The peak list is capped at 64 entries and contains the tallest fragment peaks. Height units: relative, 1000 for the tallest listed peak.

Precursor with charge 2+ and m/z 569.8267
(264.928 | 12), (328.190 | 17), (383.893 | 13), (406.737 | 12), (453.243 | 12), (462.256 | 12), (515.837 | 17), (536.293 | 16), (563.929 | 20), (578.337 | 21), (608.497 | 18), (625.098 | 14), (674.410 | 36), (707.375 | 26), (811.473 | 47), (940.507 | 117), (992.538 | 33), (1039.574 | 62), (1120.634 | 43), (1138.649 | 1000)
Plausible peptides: {"VVEHLEK[hydroxyisobutyryl]AK": "probable, 85%"}
PTMs: hydroxyisobutyrylation on K7
Formula: C51H87N13O16
Theoretical neutral mass: 1137.6394 Da
Cleavages seen: 7 of 8
Peaks accounted for: 674.410 (y5), 811.473 (y6), 940.507 (y7), 1039.574 (y8), 328.190 (b3), 578.337 (b5), 707.375 (b6), 992.538 (b8), 1138.649 (parent)

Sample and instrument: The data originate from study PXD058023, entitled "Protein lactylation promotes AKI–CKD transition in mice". Species: Mus musculus. Recorded for this sample: material: kidney. Digestion was done with trypsin. Analysis was carried out on timsTOF Pro. Fragment m/z values are singly charged equivalents where a charge could be assigned, and as recorded otherwise.